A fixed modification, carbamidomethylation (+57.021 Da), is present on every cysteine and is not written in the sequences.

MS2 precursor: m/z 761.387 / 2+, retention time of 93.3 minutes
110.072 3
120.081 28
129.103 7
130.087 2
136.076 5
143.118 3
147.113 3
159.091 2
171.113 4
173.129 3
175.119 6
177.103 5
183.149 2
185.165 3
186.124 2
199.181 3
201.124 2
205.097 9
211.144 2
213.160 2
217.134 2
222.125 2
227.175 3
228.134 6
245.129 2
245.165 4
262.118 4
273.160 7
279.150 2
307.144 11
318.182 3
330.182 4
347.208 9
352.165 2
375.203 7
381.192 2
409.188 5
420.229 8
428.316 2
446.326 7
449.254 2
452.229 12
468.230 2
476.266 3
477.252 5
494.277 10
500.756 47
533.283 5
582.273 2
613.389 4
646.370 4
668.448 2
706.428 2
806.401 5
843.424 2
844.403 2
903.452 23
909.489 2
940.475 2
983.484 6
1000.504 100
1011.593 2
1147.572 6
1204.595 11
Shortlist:
* FGLGFPPCLGGPFR - 0.99
Modifications: only the fixed ones; Formula: C73H104N18O16S; Share of listed intensity explained: 69%; Backbone bonds with an ion: 10 of 13; Precursor neutral mass: 1520.759 Da
Matched peaks: 175.119 y1, 476.266 y4, 533.283 y5, 646.370 y6, 806.401 y7, 903.452 y8, 452.229 y8++, 1000.504 y9, 500.756 y9++, 1147.572 y10, 1204.595 y11, 205.097 b2, 318.182 b3, 375.203 b4, 983.484 y9-NH3, 177.103 a2, 347.208 a4, 143.118 GL-CO internal, 171.113 GL internal, 217.134 FP-CO internal, 228.134 GLG internal, 245.129 FP internal, 468.230 PPCL internal, 582.273 PPCLGG internal, 120.081 F immonium

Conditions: Sample from Homo sapiens. Which fragmentation method? HCD.